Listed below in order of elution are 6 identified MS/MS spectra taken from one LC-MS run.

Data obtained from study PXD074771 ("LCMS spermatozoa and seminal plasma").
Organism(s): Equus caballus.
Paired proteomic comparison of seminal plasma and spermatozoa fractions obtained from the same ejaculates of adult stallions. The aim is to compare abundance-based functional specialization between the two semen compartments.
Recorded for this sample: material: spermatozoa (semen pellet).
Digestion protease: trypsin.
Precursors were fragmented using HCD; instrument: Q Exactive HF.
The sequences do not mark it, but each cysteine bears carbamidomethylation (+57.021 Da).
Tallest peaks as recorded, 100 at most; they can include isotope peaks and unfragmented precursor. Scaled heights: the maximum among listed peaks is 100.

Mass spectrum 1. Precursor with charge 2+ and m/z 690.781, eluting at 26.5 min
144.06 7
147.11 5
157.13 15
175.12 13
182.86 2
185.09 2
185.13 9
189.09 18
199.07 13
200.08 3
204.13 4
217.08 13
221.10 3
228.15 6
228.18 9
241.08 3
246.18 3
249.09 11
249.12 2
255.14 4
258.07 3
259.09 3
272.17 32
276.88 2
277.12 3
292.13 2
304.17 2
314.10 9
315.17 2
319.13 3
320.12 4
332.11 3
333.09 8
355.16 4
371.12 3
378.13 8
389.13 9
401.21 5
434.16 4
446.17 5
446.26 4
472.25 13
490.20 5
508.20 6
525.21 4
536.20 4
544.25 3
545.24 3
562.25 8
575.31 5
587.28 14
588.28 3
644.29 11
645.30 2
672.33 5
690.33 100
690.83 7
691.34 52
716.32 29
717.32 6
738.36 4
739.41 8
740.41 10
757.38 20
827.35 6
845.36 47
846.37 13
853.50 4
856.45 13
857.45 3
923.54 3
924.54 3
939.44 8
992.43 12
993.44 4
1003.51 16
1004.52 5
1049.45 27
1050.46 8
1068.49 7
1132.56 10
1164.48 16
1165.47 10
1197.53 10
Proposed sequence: DTDGFEEDAEPR (very strong)
Share of listed intensity explained: 42%
Peaks accounted for: 175.12 -> y1, 272.17 -> y2, 401.21 -> y3, 472.25 -> y4, 587.28 -> y5, 716.32 -> y6, 845.36 -> y7, 992.43 -> y8, 1049.45 -> y9, 1164.48 -> y10, 217.08 -> b2, 332.11 -> b3, 389.13 -> b4, 536.20 -> b5, 255.14 -> y2-NH3, 827.35 -> y7-H2O, 199.07 -> b2-H2O, 314.10 -> b3-H2O, 371.12 -> b4-H2O, 189.09 -> a2, 508.20 -> a5, 241.08 -> int. EE-H2O, 259.09 -> int. EE, 277.12 -> int. FE, 320.12 -> int. DGF, 200.08 -> b2-H2O isotope, 588.28 -> y5 isotope, 846.37 -> y7 isotope, 993.44 -> y8 isotope, 1050.46 -> y9 isotope
Likely co-fragmented peptide: M(ox)TEFVLCATHR (2+), giving 249.09 -> b2, 378.13 -> b3, 644.29 -> y5, 757.38 -> y6, 856.45 -> y7, 1003.51 -> y8, 1132.56 -> y9

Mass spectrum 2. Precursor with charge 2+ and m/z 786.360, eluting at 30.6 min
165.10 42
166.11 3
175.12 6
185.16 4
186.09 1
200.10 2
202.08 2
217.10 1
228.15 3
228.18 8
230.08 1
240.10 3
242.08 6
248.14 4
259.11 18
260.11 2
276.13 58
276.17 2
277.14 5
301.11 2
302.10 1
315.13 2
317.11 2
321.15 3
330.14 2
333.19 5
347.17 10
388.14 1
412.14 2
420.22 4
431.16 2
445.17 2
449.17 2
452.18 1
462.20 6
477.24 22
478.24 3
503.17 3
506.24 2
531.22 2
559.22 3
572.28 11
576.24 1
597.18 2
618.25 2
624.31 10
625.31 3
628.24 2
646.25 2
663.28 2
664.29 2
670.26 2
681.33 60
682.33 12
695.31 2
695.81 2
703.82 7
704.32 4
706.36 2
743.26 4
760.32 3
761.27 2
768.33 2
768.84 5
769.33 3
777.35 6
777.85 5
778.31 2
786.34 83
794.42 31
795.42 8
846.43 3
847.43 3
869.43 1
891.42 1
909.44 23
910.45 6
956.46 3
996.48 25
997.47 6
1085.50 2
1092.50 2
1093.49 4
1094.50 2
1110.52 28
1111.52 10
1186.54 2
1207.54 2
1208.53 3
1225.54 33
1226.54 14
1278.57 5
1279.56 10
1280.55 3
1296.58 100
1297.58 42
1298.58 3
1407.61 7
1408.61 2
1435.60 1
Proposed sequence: FQADNSDIGFGSGTR (very strong)
Share of listed intensity explained: 73%
Peaks accounted for: 175.12 -> y1, 276.17 -> y2, 333.19 -> y3, 420.22 -> y4, 477.24 -> y5, 624.31 -> y6, 681.33 -> y7, 794.42 -> y8, 909.44 -> y9, 996.48 -> y10, 1110.52 -> y11, 1225.54 -> y12, 1296.58 -> y13, 276.13 -> b2, 347.17 -> b3, 462.20 -> b4, 576.24 -> b5, 778.31 -> b7, 891.42 -> y9-H2O, 1092.50 -> y11-H2O, 1093.49 -> y11-NH3, 1207.54 -> y12-H2O, 1278.57 -> y13-H2O, 1279.56 -> y13-NH3, 1407.61 -> y14-NH3, 703.82 -> y14-H2O++, 259.11 -> b2-NH3, 330.14 -> b3-NH3, 445.17 -> b4-NH3, 559.22 -> b5-NH3, 646.25 -> b6-NH3, 761.27 -> b7-NH3, 248.14 -> a2, 777.35 -> parent-H2O++, 200.10 -> int. QA, 202.08 -> int. NS, 230.08 -> int. DN, 301.11 -> int. ADN, 315.13 -> int. QAD, 317.11 -> int. DNS, 260.11 -> b2-NH3 isotope, 277.14 -> b2 isotope, 625.31 -> y6 isotope, 682.33 -> y7 isotope, 704.32 -> y14-H2O++ isotope, 777.85 -> parent-H2O++ isotope, 795.42 -> y8 isotope, 910.45 -> y9 isotope, 997.47 -> y10 isotope, 1094.50 -> y11-NH3 isotope, 1111.52 -> y11 isotope, 1226.54 -> y12 isotope, 1297.58 -> y13 isotope, 1298.58 -> y13 2nd isotope, 1408.61 -> y14-NH3 isotope

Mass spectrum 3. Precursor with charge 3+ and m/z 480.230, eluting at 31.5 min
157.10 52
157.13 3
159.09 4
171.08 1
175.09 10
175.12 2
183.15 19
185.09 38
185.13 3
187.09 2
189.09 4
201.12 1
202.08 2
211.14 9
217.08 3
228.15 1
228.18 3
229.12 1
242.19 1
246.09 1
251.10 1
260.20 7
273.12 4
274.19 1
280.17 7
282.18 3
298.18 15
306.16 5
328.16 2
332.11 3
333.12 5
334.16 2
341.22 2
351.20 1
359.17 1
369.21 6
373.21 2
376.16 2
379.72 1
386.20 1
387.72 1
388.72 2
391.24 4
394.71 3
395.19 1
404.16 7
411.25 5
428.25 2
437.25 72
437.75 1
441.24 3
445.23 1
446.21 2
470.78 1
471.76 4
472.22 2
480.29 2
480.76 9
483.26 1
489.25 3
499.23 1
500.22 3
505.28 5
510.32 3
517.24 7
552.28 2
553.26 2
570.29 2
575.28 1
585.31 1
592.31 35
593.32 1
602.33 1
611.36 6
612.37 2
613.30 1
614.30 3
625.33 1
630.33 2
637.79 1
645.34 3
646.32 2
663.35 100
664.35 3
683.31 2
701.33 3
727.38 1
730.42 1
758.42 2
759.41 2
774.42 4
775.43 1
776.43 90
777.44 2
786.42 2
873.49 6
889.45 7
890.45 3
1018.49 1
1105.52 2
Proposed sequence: FWSEDYTVHVR (strong)
Share of listed intensity explained: 8%
Protein: Ephrin-A1 (EFNA1, F6WFS0)
Position in protein: 32-42
Peaks accounted for: 175.12 -> y1, 274.19 -> y2, 411.25 -> y3, 510.32 -> y4, 611.36 -> y5, 774.42 -> y6, 387.72 -> y6++, 889.45 -> y7, 445.23 -> y7++, 1018.49 -> y8, 1105.52 -> y9, 553.26 -> y9++, 646.32 -> y10++, 334.16 -> b2, 637.79 -> y10-NH3++, 306.16 -> a2, 159.09 -> immonium W, 612.37 -> y5 isotope, 775.43 -> y6 isotope, 890.45 -> y7 isotope

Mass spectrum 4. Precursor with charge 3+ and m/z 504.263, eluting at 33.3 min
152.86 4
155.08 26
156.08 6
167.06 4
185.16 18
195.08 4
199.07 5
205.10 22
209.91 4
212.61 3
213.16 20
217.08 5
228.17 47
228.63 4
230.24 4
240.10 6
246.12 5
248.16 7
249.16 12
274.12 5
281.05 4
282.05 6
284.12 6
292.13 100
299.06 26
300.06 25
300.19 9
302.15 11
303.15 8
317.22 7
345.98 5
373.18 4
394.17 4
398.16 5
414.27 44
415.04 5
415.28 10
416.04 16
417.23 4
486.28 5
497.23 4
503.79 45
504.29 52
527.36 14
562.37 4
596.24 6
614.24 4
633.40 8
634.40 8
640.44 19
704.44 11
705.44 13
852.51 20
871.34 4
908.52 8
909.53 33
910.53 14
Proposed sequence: QEPGENSEILPGLK (strong)
Share of listed intensity explained: 15%
Peaks accounted for: 317.22 -> y3, 414.27 -> y4, 527.36 -> y5, 640.44 -> y6, 871.34 -> b8, 300.19 -> y3-NH3, 240.10 -> b2-H2O, 394.17 -> b4-H2O, 415.28 -> y4 isotope

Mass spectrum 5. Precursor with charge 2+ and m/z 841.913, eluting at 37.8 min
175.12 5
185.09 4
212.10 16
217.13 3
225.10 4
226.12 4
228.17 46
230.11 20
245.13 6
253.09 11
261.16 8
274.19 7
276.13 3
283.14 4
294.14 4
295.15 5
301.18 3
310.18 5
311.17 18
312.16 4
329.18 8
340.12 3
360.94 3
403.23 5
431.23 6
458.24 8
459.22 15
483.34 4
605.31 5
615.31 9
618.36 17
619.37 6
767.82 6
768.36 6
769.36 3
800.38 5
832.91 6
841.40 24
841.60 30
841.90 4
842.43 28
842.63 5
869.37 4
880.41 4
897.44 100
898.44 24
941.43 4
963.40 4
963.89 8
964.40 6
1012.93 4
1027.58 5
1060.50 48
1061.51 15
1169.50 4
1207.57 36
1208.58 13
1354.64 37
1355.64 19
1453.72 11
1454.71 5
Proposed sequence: QTVFFYPANPDEVR (very strong)
Share of listed intensity explained: 61%
Protein: Arylsulfatase A (ARSA, F7CJW5)
Position in protein: 371-384
Peaks accounted for: 175.12 -> y1, 274.19 -> y2, 403.23 -> y3, 615.31 -> y5, 800.38 -> y7, 897.44 -> y8, 1060.50 -> y9, 1207.57 -> y10, 1354.64 -> y11, 1453.72 -> y12, 230.11 -> b2, 329.18 -> b3, 880.41 -> y8-NH3, 212.10 -> b2-H2O, 311.17 -> b3-H2O, 312.16 -> b3-NH3, 458.24 -> b4-H2O, 459.22 -> b4-NH3, 605.31 -> b5-H2O, 301.18 -> a3, 832.91 -> parent-H2O++, 295.15 -> int. FF, 898.44 -> y8 isotope, 1061.51 -> y9 isotope, 1208.58 -> y10 isotope, 1355.64 -> y11 isotope

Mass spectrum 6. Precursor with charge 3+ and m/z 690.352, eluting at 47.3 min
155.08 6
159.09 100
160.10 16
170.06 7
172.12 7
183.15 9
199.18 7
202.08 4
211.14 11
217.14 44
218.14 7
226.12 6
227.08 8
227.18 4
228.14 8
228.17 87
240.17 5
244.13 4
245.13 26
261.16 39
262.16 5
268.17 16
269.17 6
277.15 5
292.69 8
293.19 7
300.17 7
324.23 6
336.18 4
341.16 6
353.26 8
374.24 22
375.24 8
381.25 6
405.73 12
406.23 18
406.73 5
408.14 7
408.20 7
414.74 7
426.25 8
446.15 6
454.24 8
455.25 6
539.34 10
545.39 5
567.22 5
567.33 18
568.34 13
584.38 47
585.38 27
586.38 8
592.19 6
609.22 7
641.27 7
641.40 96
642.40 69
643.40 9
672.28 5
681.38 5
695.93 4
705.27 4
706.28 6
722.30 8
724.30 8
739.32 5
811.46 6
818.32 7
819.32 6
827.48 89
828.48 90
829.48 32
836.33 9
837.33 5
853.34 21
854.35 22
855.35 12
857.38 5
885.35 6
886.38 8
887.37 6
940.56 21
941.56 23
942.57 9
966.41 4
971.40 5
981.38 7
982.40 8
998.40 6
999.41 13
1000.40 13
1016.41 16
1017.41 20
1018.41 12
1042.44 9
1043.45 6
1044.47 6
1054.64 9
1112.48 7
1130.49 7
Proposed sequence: MLYSNDEYLIWGPLINK (very strong)
Share of listed intensity explained: 63%
Protein: Metalloproteinase inhibitor 2 (A0A3Q2H3B8)
Position in protein: 91-107
Peaks accounted for: 261.16 -> y2, 374.24 -> y3, 584.38 -> y5, 292.69 -> y5++, 641.40 -> y6, 827.48 -> y7, 940.56 -> y8, 245.13 -> b2, 408.20 -> b3, 724.30 -> b6, 853.34 -> b7, 1016.41 -> b8, 244.13 -> y2-NH3, 405.73 -> y7-NH3++, 706.28 -> b6-H2O, 998.40 -> b8-H2O, 217.14 -> a2, 155.08 -> int. GP, 183.15 -> int. PL-CO, 199.18 -> int. LI-CO, 202.08 -> int. SN, 211.14 -> int. PL, 227.18 -> int. LI, 228.14 -> int. IN, 268.17 -> int. GPL, 277.15 -> int. LY, 300.17 -> int. IW, 324.23 -> int. PLI, 341.16 -> int. WGP, 381.25 -> int. GPLI, 446.15 -> int. SNDE, 454.24 -> int. IWGP, 159.09 -> immonium W, 160.10 -> immonium W isotope, 218.14 -> a2 isotope, 262.16 -> y2 isotope, 269.17 -> int. GPL isotope, 375.24 -> y3 isotope, 585.38 -> y5 isotope, 586.38 -> y5 2nd isotope, 642.40 -> y6 isotope, 828.48 -> y7 isotope, 941.56 -> y8 isotope, 942.57 -> y8 2nd isotope